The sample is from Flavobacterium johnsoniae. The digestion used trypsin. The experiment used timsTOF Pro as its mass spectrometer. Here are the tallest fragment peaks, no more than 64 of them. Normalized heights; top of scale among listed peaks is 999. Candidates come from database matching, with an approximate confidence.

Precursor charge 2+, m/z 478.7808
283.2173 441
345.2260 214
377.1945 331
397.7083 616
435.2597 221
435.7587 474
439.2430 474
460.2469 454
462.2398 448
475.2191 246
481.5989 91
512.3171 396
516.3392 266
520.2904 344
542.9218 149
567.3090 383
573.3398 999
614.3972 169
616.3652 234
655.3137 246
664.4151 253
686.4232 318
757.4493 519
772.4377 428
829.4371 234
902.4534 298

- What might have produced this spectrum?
  AQALLDAVR
Estimated probability: 0.99
Alternatives: n/a

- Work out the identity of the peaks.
  * 345.2260 = y(3)
* 460.2469 = y(4)
* 573.3398 = y(5)
* 686.4232 = y(6)
* 757.4493 = y(7)

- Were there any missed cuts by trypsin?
  No, none.

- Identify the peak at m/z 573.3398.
  mz=573.3398; ion=y(5); description=the last 5 residues (LDAVR), charge 1+

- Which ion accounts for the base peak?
  The annotation at m/z 573.3398 is y(5), which stands for the last 5 residues (LDAVR), charge 1+.